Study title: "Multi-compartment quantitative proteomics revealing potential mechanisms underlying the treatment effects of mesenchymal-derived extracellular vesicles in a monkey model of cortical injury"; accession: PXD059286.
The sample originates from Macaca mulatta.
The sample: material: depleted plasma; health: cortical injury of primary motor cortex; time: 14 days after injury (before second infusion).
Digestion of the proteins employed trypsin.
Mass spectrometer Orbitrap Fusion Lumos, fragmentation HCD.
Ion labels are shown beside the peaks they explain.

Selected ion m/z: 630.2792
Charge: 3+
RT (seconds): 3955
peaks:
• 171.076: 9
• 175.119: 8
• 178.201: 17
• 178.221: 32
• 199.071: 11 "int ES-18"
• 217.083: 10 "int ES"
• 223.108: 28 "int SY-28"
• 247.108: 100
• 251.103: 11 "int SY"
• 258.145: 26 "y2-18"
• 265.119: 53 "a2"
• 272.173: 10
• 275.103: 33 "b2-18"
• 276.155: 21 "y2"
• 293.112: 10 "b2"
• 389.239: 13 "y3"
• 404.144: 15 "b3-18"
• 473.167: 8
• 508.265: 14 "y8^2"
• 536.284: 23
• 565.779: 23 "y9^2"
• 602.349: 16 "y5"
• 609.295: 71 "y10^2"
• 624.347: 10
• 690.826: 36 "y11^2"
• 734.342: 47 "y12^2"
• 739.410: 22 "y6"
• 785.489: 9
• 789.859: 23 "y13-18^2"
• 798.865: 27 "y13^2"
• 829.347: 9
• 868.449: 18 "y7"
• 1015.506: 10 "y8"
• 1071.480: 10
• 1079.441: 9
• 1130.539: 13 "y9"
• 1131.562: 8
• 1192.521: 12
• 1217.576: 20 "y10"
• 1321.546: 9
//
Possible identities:
1. EYESYSDFEHNVIEK - 0.99
Chemical formula: C84H117N19O31
Calculated monoisotopic mass: 1887.8163 Da
Share of listed intensity explained: 67%
From protein: Complement component C8 beta chain (C8B, A0A1D5RJJ1)
Neutral mass: 1887.816 Da